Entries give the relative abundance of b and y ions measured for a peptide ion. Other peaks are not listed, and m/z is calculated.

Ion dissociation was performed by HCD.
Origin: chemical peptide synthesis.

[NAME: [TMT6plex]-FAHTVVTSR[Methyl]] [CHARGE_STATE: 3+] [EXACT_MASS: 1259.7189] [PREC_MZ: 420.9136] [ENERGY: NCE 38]
448.2757 = 100 b2
476.2827 = 54 y4
293.1710 = 33 b3^2+
377.2386 = 30 b1
189.1346 = 25 y1
575.3511 = 22 y5
585.3347 = 15 b3
343.6948 = 14 b4^2+
676.3988 = 12 y6
276.1666 = 7 y2
686.3823 = 5 b4
393.2290 = 1 b5^2+
END

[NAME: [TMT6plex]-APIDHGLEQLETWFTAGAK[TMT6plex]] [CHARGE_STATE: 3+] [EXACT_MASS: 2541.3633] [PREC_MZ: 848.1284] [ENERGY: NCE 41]
410.7294 = 100 b6^2+
626.3711 = 73 b4
531.7927 = 59 b8^2+
595.8220 = 53 b9^2+
382.2186 = 42 b5^2+
504.3343 = 41 y3
376.2757 = 33 y1
676.4191 = 33 y5
575.3714 = 30 y4
467.2714 = 28 b7^2+
823.4875 = 25 y6
301.2073 = 21 b1
763.4300 = 15 b5
447.3128 = 14 y2
820.4515 = 11 b6
652.3640 = 9 b10^2+
511.3441 = 8 b3
716.8853 = 8 b11^2+
1062.5781 = 8 b8
933.5355 = 7 b7
1009.5668 = 6 y7
1110.6145 = 5 y8
398.2601 = 3 b2
1190.6367 = 3 b9
1239.6571 = 3 y9
767.4092 = 2 b12^2+
1352.7412 = 1 y10
END

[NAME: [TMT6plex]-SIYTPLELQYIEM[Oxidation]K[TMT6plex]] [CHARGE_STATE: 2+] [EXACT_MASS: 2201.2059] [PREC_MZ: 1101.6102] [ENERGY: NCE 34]
694.3973 = 100 b4
593.3496 = 79 b3
430.2863 = 69 b2
317.2022 = 54 b1
376.2757 = 30 y1
1033.5768 = 21 b7
523.3112 = 14 y2
652.3537 = 12 y3
904.5341 = 12 b6
1274.7194 = 10 b9
1508.8232 = 10 y10
928.5011 = 8 y5
1146.6608 = 8 b8
1437.7827 = 6 b10
765.4378 = 5 y4
END

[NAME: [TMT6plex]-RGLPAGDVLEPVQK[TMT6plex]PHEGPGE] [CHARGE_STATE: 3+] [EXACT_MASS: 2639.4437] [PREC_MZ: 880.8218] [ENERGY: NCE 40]
448.7612 = 100 b7^2+
896.5151 = 45 b7
498.2954 = 18 b8^2+
302.1347 = 12 y3
722.3104 = 11 y7
554.8375 = 10 b9^2+
619.3588 = 9 b10^2+
995.5836 = 9 b8
386.2713 = 7 b1
1237.7102 = 7 b10
625.2576 = 6 y6
359.1561 = 4 y4
556.3768 = 4 b3
781.4882 = 3 b6
1108.6676 = 3 b9
1403.7480 = 3 y11
362.7370 = 2 b5^2+
391.2477 = 2 b6^2+
488.1987 = 2 y5
667.8851 = 2 b11^2+
702.3777 = 2 y11^2+
960.0776 = 2 b14^2+
1079.5682 = 2 y8
205.0819 = 1 y2
327.2184 = 1 b4^2+
443.2928 = 1 b2
1561.8900 = 1 b13
END

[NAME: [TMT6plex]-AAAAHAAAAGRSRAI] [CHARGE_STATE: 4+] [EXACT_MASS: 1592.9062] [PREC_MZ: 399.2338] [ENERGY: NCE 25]
472.2752 = 100 y10^2+
514.3187 = 51 b4
436.7567 = 38 y9^2+
360.8722 = 37 y11^3+
326.1924 = 28 b5^2+
443.2816 = 17 b3
540.8047 = 15 y11^2+
361.7110 = 9 b6^2+
401.2381 = 5 y8^2+
372.2444 = 3 b2
384.5513 = 3 y12^3+
397.2296 = 3 b7^2+
432.7481 = 3 b8^2+
576.3232 = 3 y12^2+
383.5544 = 2 b11^3+
446.2722 = 2 y4
END